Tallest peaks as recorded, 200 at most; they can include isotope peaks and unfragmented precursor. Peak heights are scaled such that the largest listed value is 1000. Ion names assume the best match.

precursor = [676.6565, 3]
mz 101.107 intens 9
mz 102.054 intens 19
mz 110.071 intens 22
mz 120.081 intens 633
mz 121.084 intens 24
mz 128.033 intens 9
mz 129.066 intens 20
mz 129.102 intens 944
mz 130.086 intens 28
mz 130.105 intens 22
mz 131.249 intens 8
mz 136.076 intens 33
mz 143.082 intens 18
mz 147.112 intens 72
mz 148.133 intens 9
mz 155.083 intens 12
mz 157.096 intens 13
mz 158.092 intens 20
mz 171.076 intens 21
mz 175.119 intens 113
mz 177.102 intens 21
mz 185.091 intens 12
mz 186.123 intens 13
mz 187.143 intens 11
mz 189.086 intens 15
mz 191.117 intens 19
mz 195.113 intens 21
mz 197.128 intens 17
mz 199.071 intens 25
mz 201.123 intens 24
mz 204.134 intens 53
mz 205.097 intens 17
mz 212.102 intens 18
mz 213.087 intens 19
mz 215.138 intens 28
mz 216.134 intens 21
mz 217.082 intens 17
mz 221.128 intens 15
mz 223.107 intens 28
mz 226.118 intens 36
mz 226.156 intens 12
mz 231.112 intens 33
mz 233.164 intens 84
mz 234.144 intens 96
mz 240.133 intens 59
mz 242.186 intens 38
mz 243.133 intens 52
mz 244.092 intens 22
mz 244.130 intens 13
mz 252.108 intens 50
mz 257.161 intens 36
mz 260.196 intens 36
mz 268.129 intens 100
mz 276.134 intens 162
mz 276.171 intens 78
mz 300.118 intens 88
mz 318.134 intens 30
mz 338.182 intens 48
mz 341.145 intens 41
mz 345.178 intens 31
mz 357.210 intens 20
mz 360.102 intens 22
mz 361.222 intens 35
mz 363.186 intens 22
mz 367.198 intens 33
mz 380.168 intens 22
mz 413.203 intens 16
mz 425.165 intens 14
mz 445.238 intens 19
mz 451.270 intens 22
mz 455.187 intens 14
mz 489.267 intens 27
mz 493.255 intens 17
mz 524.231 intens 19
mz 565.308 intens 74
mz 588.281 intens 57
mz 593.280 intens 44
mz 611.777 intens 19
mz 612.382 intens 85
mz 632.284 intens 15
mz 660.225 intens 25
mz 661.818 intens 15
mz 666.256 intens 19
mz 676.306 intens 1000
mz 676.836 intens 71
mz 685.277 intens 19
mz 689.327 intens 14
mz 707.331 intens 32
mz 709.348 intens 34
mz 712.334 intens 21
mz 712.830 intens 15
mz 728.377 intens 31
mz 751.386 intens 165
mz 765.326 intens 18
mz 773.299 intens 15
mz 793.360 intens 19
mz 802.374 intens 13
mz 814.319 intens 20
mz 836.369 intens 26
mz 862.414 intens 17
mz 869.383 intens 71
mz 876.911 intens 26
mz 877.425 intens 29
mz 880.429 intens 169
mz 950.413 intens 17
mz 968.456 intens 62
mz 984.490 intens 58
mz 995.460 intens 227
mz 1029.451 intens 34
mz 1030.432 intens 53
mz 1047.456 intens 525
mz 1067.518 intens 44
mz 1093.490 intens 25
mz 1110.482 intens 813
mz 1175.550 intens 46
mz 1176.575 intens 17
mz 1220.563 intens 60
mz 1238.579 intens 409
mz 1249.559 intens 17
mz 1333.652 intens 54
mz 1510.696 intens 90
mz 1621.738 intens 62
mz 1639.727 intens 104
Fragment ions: y(1)-H2O at 129.10, imm F at 120.08, y(9) at 1047.46, b(3) at 276.13, y(14) at 1639.73, y(2) at 234.14, y(13) at 1510.70, y(1) at 147.11, y(14)-H2O at 1621.74, y(10) 2+ at 588.28, y(9)-NH3 at 1030.43, y(10) at 1175.55, y(5) at 593.28, int. PNE at 341.15, y(9)-H2O at 1029.45, b(13)-H2O 2+ at 709.35, y(6) at 707.33, y(3)-H2O at 345.18, y(1)-NH3 at 130.09, y(7) at 836.37, y(15) 2+ at 876.91, imm F iso1 at 121.08, y(1)-H2O iso1 at 130.11, y(3) at 363.19, y(2)-H2O at 216.13, y(12) 2+ at 712.33, b(2) at 129.07, y(9) 2+ at 524.23, int. PNENTE at 685.28, imm E at 102.05, y(8) at 950.41, y(11) 2+ at 661.82, y(12) 2+ iso1 at 712.83, int. PNEN at 455.19, imm K at 101.11
Peptide: AGFIESTFKPNENTEESK, probability 0.99
Error: -0.3 ppm; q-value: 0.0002; Neutral mass: 2026.948 Da

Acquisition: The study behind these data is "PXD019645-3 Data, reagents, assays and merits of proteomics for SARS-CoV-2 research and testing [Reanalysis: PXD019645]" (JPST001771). Experimental condition: material: cells. The protease here was trypsin. Which instrument? Orbitrap Fusion Lumos.